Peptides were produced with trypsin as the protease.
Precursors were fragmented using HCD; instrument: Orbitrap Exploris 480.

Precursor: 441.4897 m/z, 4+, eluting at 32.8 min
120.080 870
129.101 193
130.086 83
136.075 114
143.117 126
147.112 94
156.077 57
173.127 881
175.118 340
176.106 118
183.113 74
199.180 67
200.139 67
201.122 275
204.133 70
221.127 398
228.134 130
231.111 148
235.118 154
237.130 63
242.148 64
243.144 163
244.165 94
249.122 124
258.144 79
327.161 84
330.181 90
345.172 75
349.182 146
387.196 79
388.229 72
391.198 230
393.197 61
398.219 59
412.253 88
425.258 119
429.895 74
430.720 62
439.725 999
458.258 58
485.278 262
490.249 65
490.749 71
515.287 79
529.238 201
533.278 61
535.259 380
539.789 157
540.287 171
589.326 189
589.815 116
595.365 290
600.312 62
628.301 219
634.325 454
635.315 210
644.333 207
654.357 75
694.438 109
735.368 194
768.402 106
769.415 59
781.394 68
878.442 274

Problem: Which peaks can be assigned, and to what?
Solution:
173.127	a2
175.118	y1
183.113	b2-H2O
201.122	b2
258.144	int(LSG)
327.161	b4-H2O
345.172	b4
387.196	y3
391.198	y6^2+
430.720	y7-H2O^2+
439.725	y7^2+
458.258	b5
515.287	y4
539.789	y9^2+
540.287	y9^2+ iso1
644.333	y5
781.394	y6
878.442	y7

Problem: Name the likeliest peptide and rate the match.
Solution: SLSGLQVSIPHEKPDR
ID confidence: confident

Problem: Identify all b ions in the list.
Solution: b2, b4 and b5.

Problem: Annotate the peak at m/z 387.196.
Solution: m/z 387.196, ion y3, the last 3 residues (PDR), charge 1+.

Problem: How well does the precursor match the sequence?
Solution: Theory gives m/z 441.4916; the error is then -4.3 ppm.

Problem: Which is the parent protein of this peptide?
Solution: Methyl-CpG binding protein 2/3 C-terminal domain-containing protein (mbd-2, G5ECR1), residues 87 to 102.